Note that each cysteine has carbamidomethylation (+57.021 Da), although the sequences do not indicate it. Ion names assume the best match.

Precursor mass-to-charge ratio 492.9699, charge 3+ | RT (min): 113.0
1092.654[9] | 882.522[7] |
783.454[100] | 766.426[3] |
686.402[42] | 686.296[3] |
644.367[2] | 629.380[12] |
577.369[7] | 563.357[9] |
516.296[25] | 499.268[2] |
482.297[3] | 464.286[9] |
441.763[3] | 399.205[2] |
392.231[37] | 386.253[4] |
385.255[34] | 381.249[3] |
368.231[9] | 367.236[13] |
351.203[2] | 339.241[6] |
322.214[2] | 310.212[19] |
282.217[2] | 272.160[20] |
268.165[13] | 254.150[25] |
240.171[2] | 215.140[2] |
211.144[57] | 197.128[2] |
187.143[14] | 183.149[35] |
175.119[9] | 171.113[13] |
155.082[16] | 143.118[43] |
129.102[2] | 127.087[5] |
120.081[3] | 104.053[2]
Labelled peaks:
m/z 175.12: y1
m/z 385.26: y3
m/z 516.30: y4
m/z 629.38: y5
m/z 686.40: y6
m/z 783.45: y7
m/z 392.23: y7^2
m/z 882.52: y8
m/z 441.76: y8^2
m/z 171.11: b2
m/z 272.16: b3
m/z 482.30: b5
m/z 1092.65: b11
m/z 368.23: y3-NH3
m/z 499.27: y4-NH3
m/z 766.43: y7-NH3
m/z 254.15: b3-H2O
m/z 367.24: b4-H2O
m/z 464.29: b5-H2O
m/z 577.37: b6-H2O
m/z 143.12: a2
m/z 127.09: internal PG-CO
m/z 155.08: internal PG
m/z 183.15: internal IP-CO
m/z 187.14: internal IT-CO
m/z 197.13: internal VP
m/z 211.14: internal IP
m/z 215.14: internal IT
m/z 268.17: internal PGI
m/z 310.21: internal PIV
m/z 399.21: internal PGIM
m/z 104.05: imm M
Shortlist: {"GITIPIVPGIMPIR": 0.99}
Modified residues: none
Calculated monoisotopic mass: 1475.8898 Da
Precursor mass error: -1.3 ppm
Intensity explained: 94%
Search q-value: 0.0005
Stretches of unproven order: G1-I2, I4-P5, P12-I13

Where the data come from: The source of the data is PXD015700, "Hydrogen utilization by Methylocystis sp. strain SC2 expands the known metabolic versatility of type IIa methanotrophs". The sample comes from Methylocystis hydrogenophila. Experimental condition: strain: SC2; material: cells. Proteolysis: trypsin. Acquired on Q Exactive.